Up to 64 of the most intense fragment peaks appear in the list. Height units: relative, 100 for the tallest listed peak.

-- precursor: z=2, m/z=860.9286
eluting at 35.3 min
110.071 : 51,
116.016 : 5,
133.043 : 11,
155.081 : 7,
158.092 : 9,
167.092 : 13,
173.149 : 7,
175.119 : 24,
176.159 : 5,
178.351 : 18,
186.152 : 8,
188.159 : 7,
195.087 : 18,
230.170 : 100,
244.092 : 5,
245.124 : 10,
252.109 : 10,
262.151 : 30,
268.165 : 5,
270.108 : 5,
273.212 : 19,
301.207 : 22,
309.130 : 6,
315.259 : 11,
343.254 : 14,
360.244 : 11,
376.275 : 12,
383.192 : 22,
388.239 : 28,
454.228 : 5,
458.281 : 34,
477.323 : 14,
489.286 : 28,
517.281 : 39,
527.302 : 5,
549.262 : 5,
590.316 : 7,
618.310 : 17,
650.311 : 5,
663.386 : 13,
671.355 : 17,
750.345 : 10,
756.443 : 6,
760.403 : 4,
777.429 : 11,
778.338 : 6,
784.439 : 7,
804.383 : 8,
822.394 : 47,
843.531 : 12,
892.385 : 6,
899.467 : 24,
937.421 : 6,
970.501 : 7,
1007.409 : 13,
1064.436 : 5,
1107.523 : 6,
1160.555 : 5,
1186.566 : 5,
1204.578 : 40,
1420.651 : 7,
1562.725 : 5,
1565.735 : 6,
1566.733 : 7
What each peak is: y1 +R 175.119, y2 +S 262.151, y5 +ASE 549.262, y6 +T 650.311, y8 +AT 822.394, y9 +D 937.421, y11 +GL 1107.523, y12 +P 1204.578, y14 +SE 1420.651, b1 +[+229.1629]-A 301.207, b2 +S 388.239, b3 +E 517.281, b5 +PG 671.355, b6 +L 784.439, b7 +D 899.467, b8 +A 970.501, y1-NH3 158.092, y2-NH3 245.124, y8-H2O 804.383, y12-H2O 1186.566, a1 273.212, a2 360.244, a3 489.286, a6 756.443, internal-PG 155.081, internal-PGL 268.165, internal-PGLD 383.192, internal-PGLDA 454.228, whole tag 230.170
First choice: [+229.1629]-ASEPGLDATTASESR
Reliability: 0.99
Molecular formula: C67[13C]4H118N19[15N]O29
Precursor mass error: -3.0 ppm
Matched intensity: 59%
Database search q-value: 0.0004
Stretches of unproven order: A11-E13

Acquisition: Species listed for the study: Homo sapiens and Mus musculus. The sample: material: patient-derived xenograft tumor; clinical group: ER-positive breast cancer; fraction: 05. Protease: trypsin. Acquired on LTQ Orbitrap with HCD.